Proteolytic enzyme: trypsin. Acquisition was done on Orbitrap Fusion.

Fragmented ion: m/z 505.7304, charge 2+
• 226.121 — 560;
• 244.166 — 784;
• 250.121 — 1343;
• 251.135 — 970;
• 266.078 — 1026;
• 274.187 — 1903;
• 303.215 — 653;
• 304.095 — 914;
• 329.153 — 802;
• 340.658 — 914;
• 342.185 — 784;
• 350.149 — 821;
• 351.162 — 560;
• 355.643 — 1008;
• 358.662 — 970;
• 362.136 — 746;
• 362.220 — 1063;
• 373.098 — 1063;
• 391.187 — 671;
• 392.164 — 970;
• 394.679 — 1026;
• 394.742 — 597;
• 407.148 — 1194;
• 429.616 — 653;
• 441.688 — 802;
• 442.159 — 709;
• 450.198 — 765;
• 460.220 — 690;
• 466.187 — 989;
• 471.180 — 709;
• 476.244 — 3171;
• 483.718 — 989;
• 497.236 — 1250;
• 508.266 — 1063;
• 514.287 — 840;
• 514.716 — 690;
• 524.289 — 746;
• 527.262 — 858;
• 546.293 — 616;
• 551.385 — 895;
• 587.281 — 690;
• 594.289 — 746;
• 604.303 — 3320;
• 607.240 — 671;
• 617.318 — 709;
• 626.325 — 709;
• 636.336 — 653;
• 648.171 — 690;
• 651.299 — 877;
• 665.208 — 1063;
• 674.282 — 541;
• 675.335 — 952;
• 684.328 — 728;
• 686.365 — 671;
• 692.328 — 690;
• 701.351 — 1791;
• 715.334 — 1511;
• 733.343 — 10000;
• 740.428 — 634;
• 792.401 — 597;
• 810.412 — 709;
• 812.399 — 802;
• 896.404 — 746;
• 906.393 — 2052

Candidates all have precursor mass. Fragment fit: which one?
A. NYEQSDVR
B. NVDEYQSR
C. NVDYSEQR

The answer is NYEQSDVR, option A.

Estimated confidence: 99%
Identified fragments: {"a(2)": 250.12, "y(2)": 274.19, "y(6)-NH3++": 358.66, "b(3)": 407.15, "y(4)": 476.24, "y(5)-NH3": 587.28, "y(5)": 604.30, "y(6)-H2O": 715.33, "y(6)": 733.34, "y(7)": 896.40}